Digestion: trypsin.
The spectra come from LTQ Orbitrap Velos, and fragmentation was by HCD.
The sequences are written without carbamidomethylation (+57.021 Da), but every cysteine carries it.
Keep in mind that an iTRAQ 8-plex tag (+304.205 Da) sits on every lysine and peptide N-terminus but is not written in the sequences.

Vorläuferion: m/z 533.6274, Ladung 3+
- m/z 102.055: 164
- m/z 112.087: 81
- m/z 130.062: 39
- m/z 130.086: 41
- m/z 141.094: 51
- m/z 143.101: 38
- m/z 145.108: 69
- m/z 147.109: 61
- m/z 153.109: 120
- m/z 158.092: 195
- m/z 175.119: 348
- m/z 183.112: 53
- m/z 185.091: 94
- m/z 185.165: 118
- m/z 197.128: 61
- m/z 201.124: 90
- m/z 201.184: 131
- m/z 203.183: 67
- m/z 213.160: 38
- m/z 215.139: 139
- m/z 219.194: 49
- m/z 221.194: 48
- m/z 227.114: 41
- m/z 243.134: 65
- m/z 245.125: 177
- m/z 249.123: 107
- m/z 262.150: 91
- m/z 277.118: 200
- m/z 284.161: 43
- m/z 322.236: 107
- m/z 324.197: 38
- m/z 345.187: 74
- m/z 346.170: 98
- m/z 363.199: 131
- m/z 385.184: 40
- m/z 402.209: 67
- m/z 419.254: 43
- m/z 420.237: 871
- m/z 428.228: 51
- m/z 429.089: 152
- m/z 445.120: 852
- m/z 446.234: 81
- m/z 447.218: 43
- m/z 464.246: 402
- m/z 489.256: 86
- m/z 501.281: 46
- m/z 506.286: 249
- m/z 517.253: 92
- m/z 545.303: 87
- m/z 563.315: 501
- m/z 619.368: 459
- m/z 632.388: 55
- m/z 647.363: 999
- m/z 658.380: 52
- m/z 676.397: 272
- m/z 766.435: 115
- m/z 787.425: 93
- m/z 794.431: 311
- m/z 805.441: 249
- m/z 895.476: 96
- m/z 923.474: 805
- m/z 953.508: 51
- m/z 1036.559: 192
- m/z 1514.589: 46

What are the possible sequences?
DNLFEIVTTSR
Reliability: near certain, 99%

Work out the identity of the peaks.
175.12 y1; 262.15 y2; 363.20 y3; 464.25 y4; 563.32 y5; 676.40 y6; 805.44 y7; 420.24 b1; 647.36 b3; 794.43 b4; 923.47 b5; 1036.56 b6; 158.09 y1-NH3; 245.13 y2-NH3; 345.19 y3-H2O; 346.17 y3-NH3; 446.23 y4-H2O; 447.22 y4-NH3; 545.30 y5-H2O; 658.38 y6-H2O; 787.43 y7-H2O; 517.25 b2-NH3; 506.29 a2; 619.37 a3; 766.44 a4; 895.48 a5; 183.11 int(VT-H2O); 185.17 int(IV-CO); 201.12 int(VT); 213.16 int(IV); 215.14 int(EI-CO); 243.13 int(EI); 249.12 int(FE-CO); 277.12 int(FE); 102.06 immonium E; 112.09 immonium R-NH3

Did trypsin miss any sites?
Zero.